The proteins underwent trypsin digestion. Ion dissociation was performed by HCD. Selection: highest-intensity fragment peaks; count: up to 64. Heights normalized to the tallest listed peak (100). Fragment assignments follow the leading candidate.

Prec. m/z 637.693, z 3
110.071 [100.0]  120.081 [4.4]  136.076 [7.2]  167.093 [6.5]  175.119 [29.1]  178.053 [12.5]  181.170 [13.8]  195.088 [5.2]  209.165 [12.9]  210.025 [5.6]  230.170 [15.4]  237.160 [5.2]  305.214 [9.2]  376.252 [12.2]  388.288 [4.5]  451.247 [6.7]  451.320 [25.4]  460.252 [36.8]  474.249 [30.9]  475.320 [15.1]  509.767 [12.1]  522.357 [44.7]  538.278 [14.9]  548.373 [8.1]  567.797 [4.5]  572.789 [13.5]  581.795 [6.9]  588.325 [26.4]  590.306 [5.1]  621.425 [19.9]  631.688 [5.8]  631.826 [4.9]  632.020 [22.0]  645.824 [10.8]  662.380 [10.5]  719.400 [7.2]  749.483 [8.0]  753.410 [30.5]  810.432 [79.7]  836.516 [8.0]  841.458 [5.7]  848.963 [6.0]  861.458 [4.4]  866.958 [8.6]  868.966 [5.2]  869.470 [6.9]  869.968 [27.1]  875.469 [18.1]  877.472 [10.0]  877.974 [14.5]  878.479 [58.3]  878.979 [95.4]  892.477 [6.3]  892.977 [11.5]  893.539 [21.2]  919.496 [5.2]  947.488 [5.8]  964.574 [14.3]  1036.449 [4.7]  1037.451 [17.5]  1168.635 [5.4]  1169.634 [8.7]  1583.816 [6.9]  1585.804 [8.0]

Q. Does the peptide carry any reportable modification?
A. Yes, a TMTpro tag on the N-terminus and a TMTpro tag on K13.

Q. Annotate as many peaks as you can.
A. 110.071 (immonium H), 136.076 (immonium Y), 167.093 (internal GH-28), 195.088 (internal GH), 305.214 (cleaved tag), 376.252 (b(1)), 451.320 (y(1)), 474.249 (b(6)^2+), 475.320 (b(2)), 509.767 (b(7)^2+), 522.357 (y(2)), 538.278 (b(8)^2+), 572.789 (b(9)-18^2+), 581.795 (b(9)^2+), 621.425 (y(3)), 631.688 (parent-18^3+), 632.020 (parent-17^3+), 645.824 (b(10)^2+), 749.483 (y(4)), 753.410 (b(4)), 810.432 (b(5)), 836.516 (y(5)), 893.539 (y(6)), 919.496 (a(6)), 947.488 (b(6)), 964.574 (y(7))

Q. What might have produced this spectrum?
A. [TMTpro]-AVYDGHAGSQVAK[TMTpro] [almost certain, 99%]